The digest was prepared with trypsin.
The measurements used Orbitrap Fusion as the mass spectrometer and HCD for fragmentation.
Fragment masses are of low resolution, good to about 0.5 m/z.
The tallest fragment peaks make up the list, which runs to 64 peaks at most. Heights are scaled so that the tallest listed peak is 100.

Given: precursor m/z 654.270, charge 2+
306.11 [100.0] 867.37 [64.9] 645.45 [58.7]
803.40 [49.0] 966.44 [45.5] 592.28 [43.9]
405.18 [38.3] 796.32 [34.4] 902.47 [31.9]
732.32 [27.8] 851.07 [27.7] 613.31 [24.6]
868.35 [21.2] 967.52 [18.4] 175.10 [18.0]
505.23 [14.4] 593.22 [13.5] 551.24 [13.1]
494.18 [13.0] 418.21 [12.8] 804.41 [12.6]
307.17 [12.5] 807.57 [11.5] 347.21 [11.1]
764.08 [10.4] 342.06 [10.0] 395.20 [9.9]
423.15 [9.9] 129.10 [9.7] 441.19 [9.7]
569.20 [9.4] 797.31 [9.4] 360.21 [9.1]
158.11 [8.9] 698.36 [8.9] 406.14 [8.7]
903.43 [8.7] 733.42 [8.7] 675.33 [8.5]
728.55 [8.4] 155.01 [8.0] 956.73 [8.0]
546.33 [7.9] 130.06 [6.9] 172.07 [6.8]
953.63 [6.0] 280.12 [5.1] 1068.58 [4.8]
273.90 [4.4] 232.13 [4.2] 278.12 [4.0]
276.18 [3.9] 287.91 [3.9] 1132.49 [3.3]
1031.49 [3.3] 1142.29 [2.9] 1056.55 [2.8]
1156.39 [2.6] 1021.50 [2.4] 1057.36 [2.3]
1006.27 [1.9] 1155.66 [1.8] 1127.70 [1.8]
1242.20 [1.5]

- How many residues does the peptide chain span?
  Its length is 11 residues.

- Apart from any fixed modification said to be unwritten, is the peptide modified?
  Yes, the following: acetylation on the N-terminus.

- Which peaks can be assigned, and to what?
  b1 (158.11); y1 (175.10); y2 (276.18); y3 (405.18); y3 M+1 (406.14); b4 (505.23); precursor-18(2+) (645.45); y7 (803.40); y7 M+1 (804.41); y10-18 (1132.49)

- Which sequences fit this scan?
  [+42.0106]-DPFCHSSSETR
Estimated probability: 85%
Close rivals: none